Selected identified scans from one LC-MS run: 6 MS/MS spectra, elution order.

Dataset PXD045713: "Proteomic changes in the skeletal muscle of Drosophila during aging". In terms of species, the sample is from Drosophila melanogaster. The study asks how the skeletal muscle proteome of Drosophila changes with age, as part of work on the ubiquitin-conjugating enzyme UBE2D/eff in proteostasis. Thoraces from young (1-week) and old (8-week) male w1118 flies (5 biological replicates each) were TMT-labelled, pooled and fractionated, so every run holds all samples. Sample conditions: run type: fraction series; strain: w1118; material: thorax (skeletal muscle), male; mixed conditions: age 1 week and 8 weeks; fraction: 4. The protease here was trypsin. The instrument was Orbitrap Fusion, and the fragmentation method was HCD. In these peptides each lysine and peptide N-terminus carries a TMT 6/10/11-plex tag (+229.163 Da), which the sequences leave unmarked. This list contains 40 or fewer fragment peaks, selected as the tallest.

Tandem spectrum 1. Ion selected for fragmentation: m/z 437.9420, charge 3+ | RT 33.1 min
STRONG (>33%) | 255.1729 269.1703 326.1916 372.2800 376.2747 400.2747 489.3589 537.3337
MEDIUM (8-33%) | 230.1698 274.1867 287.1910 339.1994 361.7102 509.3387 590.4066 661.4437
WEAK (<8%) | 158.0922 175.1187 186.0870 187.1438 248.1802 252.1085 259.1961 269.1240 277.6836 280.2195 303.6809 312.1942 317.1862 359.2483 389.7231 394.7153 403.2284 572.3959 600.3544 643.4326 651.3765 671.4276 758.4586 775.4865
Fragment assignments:
int(NA-CO)	158.0922
int(NA)	186.0870
cleaved tag	230.1698
int(HN)	252.1085
a1	259.1961
b3(2+)	269.1703
b1	287.1910
b4-H2O(2+)	317.1862
b4(2+)	326.1916
y1-NH3	359.2483
b5(2+)	361.7102
a2	372.2800
y1	376.2747
b2	400.2747
b6-H2O(2+)	403.2284
y2	489.3589
a3	509.3387
b3	537.3337
y3-H2O	572.3959
y3	590.4066
y4-H2O	643.4326
b4	651.3765
y4	661.4437
y5-NH3	758.4586
y5	775.4865
Rank 1: GLHNATIK 0.99
Mods: only the fixed ones
Elemental formula: C53[13C]8H104N14[15N]2O15
Theoretical neutral mass: 1310.8076 Da
Precursor mass error: -2.6 ppm
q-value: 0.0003
Taxon: Drosophila melanogaster
Observed mass: 1310.804 Da

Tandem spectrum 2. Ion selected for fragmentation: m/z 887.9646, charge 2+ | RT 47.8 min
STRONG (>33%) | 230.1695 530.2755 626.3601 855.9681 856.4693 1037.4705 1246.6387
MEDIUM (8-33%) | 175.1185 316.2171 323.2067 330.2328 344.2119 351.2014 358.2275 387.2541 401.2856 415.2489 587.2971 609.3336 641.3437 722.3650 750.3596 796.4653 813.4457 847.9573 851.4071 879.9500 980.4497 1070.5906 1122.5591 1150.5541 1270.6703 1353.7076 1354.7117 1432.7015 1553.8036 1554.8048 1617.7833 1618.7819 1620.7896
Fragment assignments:
y1	175.1185
cleaved tag	230.1695
a1	330.2328
b1	358.2275
y3	401.2856
b4-CH4SO	641.3437
prec-CH4SO(2+)	855.9681
prec-CH4SO(2+) isotope	856.4693
y9	1070.5906
y11	1270.6703
y12-CH4SO	1353.7076
y12-CH4SO isotope	1354.7117
Rank 1: QM[+15.9949]AEGQQNLELIR 0.90
Mods: oxidation on M2
Elemental formula: C71[13C]4H128N21[15N]O25S
Theoretical neutral mass: 1773.9246 Da
Precursor mass error: -5.6 ppm
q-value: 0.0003
Taxon: Drosophila melanogaster
Observed mass: 1773.915 Da
Probable second peptide in the scan: NADGYTEGIPGPVTR (2+), giving b2 415.2489, b3 530.2755, b4 587.2971, y6 626.3601, b5 750.3596, y8 796.4653, b6 851.4071, b7 980.4497, b8 1037.4705, b9 1150.5541, y12 1246.6387, y14 1432.7015

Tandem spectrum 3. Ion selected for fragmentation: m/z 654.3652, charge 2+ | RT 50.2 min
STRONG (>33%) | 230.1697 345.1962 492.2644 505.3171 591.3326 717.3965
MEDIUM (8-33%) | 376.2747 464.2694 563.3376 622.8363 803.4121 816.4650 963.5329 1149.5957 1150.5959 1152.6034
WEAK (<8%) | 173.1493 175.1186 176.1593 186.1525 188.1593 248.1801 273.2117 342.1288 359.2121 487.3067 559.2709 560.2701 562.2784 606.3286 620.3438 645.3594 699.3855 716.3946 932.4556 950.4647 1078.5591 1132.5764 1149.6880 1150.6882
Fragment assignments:
cleaved tag	230.1697
int(PDE)	342.1288
b1	345.1962
y1	376.2747
a2	464.2694
y2-H2O	487.3067
b2	492.2644
y2	505.3171
a3	563.3376
b3	591.3326
y3	620.3438
prec-H2O(2+)	645.3594
y4-H2O	699.3855
y4	717.3965
b5	803.4121
y5	816.4650
b6	932.4556
y6	963.5329
Rank 1: DFVPDEK 0.99
Mods: only the fixed ones
Elemental formula: C54[13C]8H96N10[15N]2O18
Theoretical neutral mass: 1306.7175 Da
Precursor mass error: -1.2 ppm
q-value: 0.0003
Taxon: Drosophila melanogaster
Observed mass: 1306.716 Da

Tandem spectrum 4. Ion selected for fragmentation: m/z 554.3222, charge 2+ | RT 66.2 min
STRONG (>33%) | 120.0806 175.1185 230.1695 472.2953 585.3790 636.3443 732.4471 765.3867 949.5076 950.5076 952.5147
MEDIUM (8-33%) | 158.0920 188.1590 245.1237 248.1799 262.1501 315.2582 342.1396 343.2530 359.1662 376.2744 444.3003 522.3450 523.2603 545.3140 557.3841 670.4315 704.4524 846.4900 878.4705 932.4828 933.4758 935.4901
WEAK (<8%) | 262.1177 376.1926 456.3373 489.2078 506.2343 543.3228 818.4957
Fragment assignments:
F immonium	120.0806
y1-NH3	158.0920
y1	175.1185
cleaved tag	230.1695
y2-NH3	245.1237
int(FN)	262.1177
y2	262.1501
a1	315.2582
b1	343.2530
y3-NH3	359.1662
y3	376.1926
a2	444.3003
b2	472.2953
y4-NH3	506.2343
y4	523.2603
prec-H2O(2+)	545.3140
a3	557.3841
b3	585.3790
y5	636.3443
a4	704.4524
b4	732.4471
y6	765.3867
a5	818.4957
b5	846.4900
Rank 1: IELFNSR 0.99
Mods: only the fixed ones
Elemental formula: C47[13C]4H83N12[15N]O14
Theoretical neutral mass: 1106.6287 Da
Precursor mass error: +1.0 ppm
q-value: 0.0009
Taxon: Drosophila melanogaster
Observed mass: 1106.630 Da

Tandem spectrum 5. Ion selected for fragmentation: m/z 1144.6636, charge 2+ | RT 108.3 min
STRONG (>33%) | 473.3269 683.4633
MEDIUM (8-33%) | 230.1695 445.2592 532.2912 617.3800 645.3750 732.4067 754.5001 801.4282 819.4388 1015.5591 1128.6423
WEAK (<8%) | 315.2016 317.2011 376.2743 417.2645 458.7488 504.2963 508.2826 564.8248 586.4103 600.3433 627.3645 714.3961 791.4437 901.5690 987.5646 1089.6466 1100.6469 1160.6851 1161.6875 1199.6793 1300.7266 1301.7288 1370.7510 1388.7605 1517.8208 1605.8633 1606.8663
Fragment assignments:
cleaved tag	230.1695
b1	317.2011
y1	376.2743
a2	417.2645
b2	445.2592
y2	473.3269
a3	504.2963
b3	532.2912
y3	586.4103
a4	617.3800
b4-H2O	627.3645
b4	645.3750
y4	683.4633
b5-H2O	714.3961
b5	732.4067
y5	754.5001
a6	791.4437
b6-H2O	801.4282
b6	819.4388
y6	901.5690
a8	987.5646
b8	1015.5591
y8	1089.6466
a9	1100.6469
b9	1128.6423
y9	1160.6851
y9 isotope	1161.6875
b10	1199.6793
b11	1300.7266
b11 isotope	1301.7288
b14	1605.8633
b14 isotope	1606.8663
Rank 1: SQSISSPVIATSFAPLPK 0.99
Mods: only the fixed ones
Elemental formula: C99[13C]8H176N22[15N]2O30
Theoretical neutral mass: 2287.3193 Da
Precursor mass error: -2.9 ppm
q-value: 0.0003
Taxon: Drosophila melanogaster
Observed mass: 2287.313 Da

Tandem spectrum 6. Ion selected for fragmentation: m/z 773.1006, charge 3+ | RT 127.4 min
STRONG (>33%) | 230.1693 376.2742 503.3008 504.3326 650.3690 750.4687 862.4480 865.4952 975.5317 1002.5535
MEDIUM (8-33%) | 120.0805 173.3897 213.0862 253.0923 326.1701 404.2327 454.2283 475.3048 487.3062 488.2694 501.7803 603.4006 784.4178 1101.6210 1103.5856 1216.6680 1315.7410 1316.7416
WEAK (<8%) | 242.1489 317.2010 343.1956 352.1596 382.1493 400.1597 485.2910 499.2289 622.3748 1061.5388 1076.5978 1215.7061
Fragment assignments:
F immonium	120.0805
int(PD)	213.0862
cleaved tag	230.1693
int(LQ)	242.1489
int(HD)	253.0923
b1	317.2010
int(PDL)	326.1701
int(VHD)	352.1596
y1	376.2742
int(HDF)	400.1597
b2	404.2327
int(PDLQ)	454.2283
a3	475.3048
b3-H2O	485.2910
y2-NH3	487.3062
int(VHDF)	499.2289
y6(2+)	501.7803
b3	503.3008
y2	504.3326
y3	603.4006
a4	622.3748
b4	650.3690
y4	750.4687
b12(2+)	784.4178
b6	862.4480
y5	865.4952
b7	975.5317
y6	1002.5535
y7	1101.6210
b8	1103.5856
b9	1216.6680
b10	1315.7410
b10 isotope	1316.7416
Rank 1: SSVFPDLQLVHDFVQK 0.99
Mods: only the fixed ones
Elemental formula: C102[13C]8H171N23[15N]2O29
Theoretical neutral mass: 2316.2884 Da
Precursor mass error: -3.6 ppm
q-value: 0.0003
Taxon: Drosophila melanogaster
Observed mass: 2316.280 Da